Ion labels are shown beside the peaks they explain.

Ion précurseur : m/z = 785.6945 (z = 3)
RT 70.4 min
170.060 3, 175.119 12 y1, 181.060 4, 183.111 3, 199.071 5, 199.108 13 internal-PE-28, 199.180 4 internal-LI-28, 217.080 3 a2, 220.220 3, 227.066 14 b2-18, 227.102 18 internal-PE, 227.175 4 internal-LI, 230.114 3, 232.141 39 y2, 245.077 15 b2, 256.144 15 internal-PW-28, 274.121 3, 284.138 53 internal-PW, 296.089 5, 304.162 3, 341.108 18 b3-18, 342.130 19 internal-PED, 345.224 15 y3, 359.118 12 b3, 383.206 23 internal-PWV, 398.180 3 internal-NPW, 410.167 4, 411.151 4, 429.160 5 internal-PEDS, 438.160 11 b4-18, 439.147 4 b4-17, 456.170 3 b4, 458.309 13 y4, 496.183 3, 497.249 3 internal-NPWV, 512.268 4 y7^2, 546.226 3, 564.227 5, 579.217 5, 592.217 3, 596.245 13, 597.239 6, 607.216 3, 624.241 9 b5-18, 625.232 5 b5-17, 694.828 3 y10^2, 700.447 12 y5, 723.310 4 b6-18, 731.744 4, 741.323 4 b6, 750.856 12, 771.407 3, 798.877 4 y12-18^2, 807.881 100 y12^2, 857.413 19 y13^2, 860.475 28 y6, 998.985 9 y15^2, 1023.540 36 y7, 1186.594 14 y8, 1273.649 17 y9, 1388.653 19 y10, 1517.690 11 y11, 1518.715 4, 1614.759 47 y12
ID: EDNPWVPEDSYYC(cam)K(gg)LIGR (high)
Calculated monoisotopic mass: 2354.0637 Da; Matched intensity: 87%; Backbone bonds with an ion: 16 of 17; Protein: Mediator of RNA polymerase II transcription subunit 23 (Med23, Q80YQ2); Neutral mass: 2354.062 Da; Residues whose order the peaks leave open: E1-D2

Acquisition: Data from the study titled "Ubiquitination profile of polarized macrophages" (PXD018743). Source organism: Mus musculus. The peptides come from proteins digested with trypsin. Run on Q Exactive, fragmented with HCD.